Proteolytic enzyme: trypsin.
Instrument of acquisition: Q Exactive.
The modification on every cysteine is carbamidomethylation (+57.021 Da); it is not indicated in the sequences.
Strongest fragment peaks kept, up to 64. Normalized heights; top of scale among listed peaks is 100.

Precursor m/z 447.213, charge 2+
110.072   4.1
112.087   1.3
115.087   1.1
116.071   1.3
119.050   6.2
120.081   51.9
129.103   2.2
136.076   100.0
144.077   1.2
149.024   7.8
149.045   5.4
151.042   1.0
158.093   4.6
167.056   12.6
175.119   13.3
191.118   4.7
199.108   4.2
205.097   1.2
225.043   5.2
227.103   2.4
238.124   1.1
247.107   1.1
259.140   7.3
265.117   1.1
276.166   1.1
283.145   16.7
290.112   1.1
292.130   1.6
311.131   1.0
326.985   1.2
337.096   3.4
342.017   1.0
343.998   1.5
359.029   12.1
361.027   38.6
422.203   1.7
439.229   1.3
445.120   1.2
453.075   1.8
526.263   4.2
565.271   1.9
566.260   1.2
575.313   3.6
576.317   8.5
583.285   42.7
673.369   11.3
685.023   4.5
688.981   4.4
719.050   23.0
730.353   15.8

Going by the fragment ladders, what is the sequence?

With m/z 447.213 and charge 2+, the precursor has a neutral mass of 892.411 Da.

Reading the y ions from the C-terminus, with water plus a proton (19.018) as the start:
y1 175.119: +156.101 = R
y2 276.166: +101.047 = T
y3 439.229: +163.063 = Y
y4 526.263: +87.034 = S
y5 583.285: +57.022 = G
y6 730.353: +147.068 = F
Delta mass, final y ion to intact peptide (MH+): 163.07 = Y

Record: peptide YFGSYTR, matched; mass 892.408 Da, calculated.

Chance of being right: 99%
Peak assignments:
m/z 112.087: imm. R-NH3
m/z 120.081: imm. F
m/z 136.076: imm. Y
m/z 158.093: y1-NH3
m/z 175.119: y1
m/z 205.097: FG internal
m/z 247.107: YT-H2O internal
m/z 259.140: y2-NH3
m/z 265.117: YT internal
m/z 276.166: y2
m/z 283.145: a2
m/z 292.130: FGS internal
m/z 422.203: y3-NH3
m/z 439.229: y3
m/z 526.263: y4
m/z 565.271: y5-H2O
m/z 566.260: y5-NH3
m/z 583.285: y5
m/z 730.353: y6